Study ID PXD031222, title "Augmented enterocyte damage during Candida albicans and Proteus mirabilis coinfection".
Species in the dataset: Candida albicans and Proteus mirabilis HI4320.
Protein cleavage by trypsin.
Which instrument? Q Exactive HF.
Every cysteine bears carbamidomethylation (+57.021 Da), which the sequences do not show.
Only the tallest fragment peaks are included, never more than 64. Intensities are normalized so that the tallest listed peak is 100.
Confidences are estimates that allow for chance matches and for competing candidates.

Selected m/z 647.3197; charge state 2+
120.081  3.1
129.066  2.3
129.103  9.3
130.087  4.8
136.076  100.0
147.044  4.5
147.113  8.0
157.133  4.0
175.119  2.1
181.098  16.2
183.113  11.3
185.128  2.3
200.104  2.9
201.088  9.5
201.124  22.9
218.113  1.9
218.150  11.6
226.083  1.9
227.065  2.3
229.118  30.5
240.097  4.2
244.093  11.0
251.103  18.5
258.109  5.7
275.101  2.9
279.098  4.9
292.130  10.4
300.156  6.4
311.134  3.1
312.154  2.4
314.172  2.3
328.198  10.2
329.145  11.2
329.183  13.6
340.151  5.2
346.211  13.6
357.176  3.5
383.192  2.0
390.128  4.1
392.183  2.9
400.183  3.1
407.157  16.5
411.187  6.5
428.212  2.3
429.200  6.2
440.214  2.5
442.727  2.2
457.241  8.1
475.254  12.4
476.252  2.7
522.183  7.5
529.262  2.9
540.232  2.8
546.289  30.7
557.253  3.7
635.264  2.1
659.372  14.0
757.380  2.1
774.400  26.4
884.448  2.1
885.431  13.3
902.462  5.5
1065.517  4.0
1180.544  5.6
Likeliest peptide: IDYQDIAEQAK
Confidence in the match: very high, 99%
Could also be: none
Mods: none
Molecular formula: C56H88N14O21
Theoretical neutral mass: 1292.6248 Da
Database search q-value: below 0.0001
Species: Proteus mirabilis
Neutral mass: 1292.625 Da
Peak assignments:
imm Y 136.076
y5+ 546.289
b2+ 229.118
y7+ 774.400
a2+ 201.124
int. DY-CO 251.103
int. DYQ 407.157
y6+ 659.372
y3-NH3+ 329.183
y3+ 346.211
y8-NH3+ 885.431
y4+ 475.254
y2+ 218.150
int. AEQ 329.145
int. QD 244.093
int. YQ 292.130
y3-H2O+ 328.198
int. AE 201.088
y1-H2O+ 129.103
y4-H2O+ 457.241
y1+ 147.113
int. DYQD 522.183
int. DIA 300.156
int. DIAE 429.200
int. EQ 258.109
y10+ 1180.544
y8+ 902.462
int. DY 279.098
y1-NH3+ 130.087
int. EQ-H2O 240.097
y9+ 1065.517
int. IA-CO 157.133
int. QDI 357.176
int. AEQA 400.183
int. AEQ-H2O 311.134
int. QA 200.104
b3+ 392.183
y5-NH3+ 529.262
int. QDIA 428.212
int. IA 185.128
int. IAE 314.172
y8-H2O++ 442.727
y8-H2O+ 884.448
y7-NH3+ 757.380
b5+ 635.264